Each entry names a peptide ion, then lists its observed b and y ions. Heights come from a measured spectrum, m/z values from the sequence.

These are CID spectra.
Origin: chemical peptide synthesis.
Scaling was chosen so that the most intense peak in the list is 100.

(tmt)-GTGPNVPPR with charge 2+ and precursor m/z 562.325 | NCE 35
175.119 7 y1
272.172 4 y2
287.192 6 b1
369.224 34 y3
388.239 11 b2
445.261 10 b3
468.293 8 y4
542.314 2 b4
656.357 38 b5
679.389 9 y6
736.410 17 y7
755.425 100 b6
837.458 10 y8
852.478 3 b7
949.530 9 b8

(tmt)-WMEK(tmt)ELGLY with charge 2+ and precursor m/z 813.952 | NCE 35
416.250 7 b1
517.299 7 b4++
547.290 4 b2
581.820 54 b5++
638.362 34 b6++
666.873 100 b7++
676.333 13 b3
723.415 100 b8++
951.571 12 y6
1033.590 2 b4
1080.614 6 y7
1162.633 2 b5
1211.654 12 y8
1275.717 1 b6
1332.739 1 b7

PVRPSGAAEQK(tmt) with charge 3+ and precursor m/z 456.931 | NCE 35
197.128 2 b2
252.671 18 y2++
317.192 8 y3++
333.190 9 b7++
353.230 19 b3
368.709 32 b8++
376.276 83 y1
388.229 2 y5++
416.740 2 y6++
433.230 100 b9++
450.282 1 b4
497.259 49 b10++
504.334 74 y2
508.782 6 y8++
537.314 2 b5
586.833 17 y9++
594.336 3 b6
633.377 14 y3
636.367 5 y10++
665.373 20 b7
704.414 2 y4
736.410 30 b8
865.453 14 b9

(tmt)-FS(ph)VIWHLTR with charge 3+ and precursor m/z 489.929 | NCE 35
175.119 6 y1
263.658 61 y4++
276.167 19 y2
356.698 100 y5++
377.239 23 b1
389.251 77 y3
413.240 28 y6++
462.774 45 y7++
526.310 98 y4
540.267 25 b6++
544.237 10 b2
546.273 16 y8++
596.810 4 b7++
643.305 8 b3
647.333 5 b8++
712.389 45 y5
756.389 39 b4
825.473 2 y6
942.469 7 b5

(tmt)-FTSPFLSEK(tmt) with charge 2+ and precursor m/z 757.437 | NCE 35
376.276 32 y1
377.239 36 b1
475.281 2 y6++
478.286 32 b2
505.318 12 y2
565.318 51 b3
592.350 38 y3
662.371 2 b4
705.434 17 y4
809.440 16 b5
852.503 8 y5
922.524 27 b6
949.556 100 y6
1009.556 11 b7
1036.588 42 y7
1137.635 52 y8
1138.598 43 b8

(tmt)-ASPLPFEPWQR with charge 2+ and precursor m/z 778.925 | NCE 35
301.207 16 b1
358.180 2 y5++
388.239 26 b2
480.240 1 y7++
485.292 2 b3
489.257 2 y3
585.309 1 y9++
586.310 100 y4
598.376 42 b4
695.429 2 b5
715.352 8 y5
842.497 11 b6
862.421 3 y6
959.473 58 y7
971.540 98 b7
1068.593 2 b8
1072.557 4 y8
1169.610 64 y9
1254.672 5 b9
1256.642 32 y10
1382.731 9 b10

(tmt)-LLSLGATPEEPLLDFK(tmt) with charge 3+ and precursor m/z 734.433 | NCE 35
343.254 2 b1
376.276 21 y1
456.338 3 b2
481.300 22 y6++
523.344 34 y2
543.370 3 b3
545.821 6 y7++
638.371 65 y3
656.454 6 b4
658.869 100 y9++
709.392 9 y10++
713.476 15 b5
751.455 19 y4
773.422 9 y12++
784.513 24 b6
864.539 4 y5
885.561 95 b7
930.022 1 y15++
961.592 40 y6
1090.635 3 y7
1111.656 5 b9
1219.677 1 y8
1240.699 28 b10
1316.730 7 y9

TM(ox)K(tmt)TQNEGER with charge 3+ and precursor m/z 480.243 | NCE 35
175.119 4 y1
249.090 12 b2
304.162 28 y2
354.202 17 b4++
361.183 16 y3
366.667 2 y6++
417.191 8 y7++
418.231 39 b5++
490.226 14 y4
539.774 8 b7++
595.820 100 y8++
604.269 75 y5
606.348 14 b3
632.806 3 b9++
669.338 5 y9++
707.396 2 b4
732.327 16 y6
833.375 11 y7
835.455 2 b5

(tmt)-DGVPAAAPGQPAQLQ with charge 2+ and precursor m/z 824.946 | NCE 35
260.160 2 y2
345.197 2 b1
388.219 1 y3
402.219 4 b2
501.287 31 b3
556.309 49 y5
669.377 6 b5
684.367 2 y6
740.414 27 b6
741.389 7 y7
811.451 79 b7
838.442 100 y8
908.504 1 b8
909.479 27 y9
965.525 2 b9
980.516 6 y10
1093.584 61 b10
1148.606 34 y12
1261.674 3 b12
1389.732 6 b13
1502.816 1 b14

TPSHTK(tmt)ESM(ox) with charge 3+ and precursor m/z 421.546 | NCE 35
166.053 18 y1
199.108 10 b2
253.085 20 y2
382.128 43 y3
441.256 22 b6++
489.250 8 y6++
505.777 49 b7++
524.246 27 b5
532.766 94 y7++
549.293 49 b8++
581.292 100 y8++

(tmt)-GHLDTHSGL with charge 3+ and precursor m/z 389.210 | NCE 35
132.102 11 y1
189.123 11 y2
212.629 26 b2++
257.635 1 y5++
269.171 10 b3++
276.155 21 y3
287.192 5 b1
315.148 3 y6++
326.684 82 b4++
371.690 39 y7++
377.208 23 b5++
413.214 6 y4
424.251 100 b2
445.738 60 b6++
489.254 19 b7++
514.262 18 y5
517.764 49 b8++
537.335 2 b3
629.289 32 y6
652.362 9 b4
742.373 6 y7
753.409 12 b5

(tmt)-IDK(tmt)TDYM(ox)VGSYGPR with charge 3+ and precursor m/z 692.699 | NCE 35
458.281 3 b2
516.310 19 b5++
671.360 100 b7++
809.908 2 y12++
1045.477 3 y9

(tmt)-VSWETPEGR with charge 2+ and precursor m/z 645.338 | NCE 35
229.622 2 y4++
232.140 51 y2
329.239 32 b1
416.271 19 b2
458.236 19 y4
559.283 95 y5
602.350 15 b3
688.326 12 y6
731.393 100 b4
832.440 66 b5
874.405 19 y7
961.437 78 y8
1058.536 83 b7
1115.557 12 b8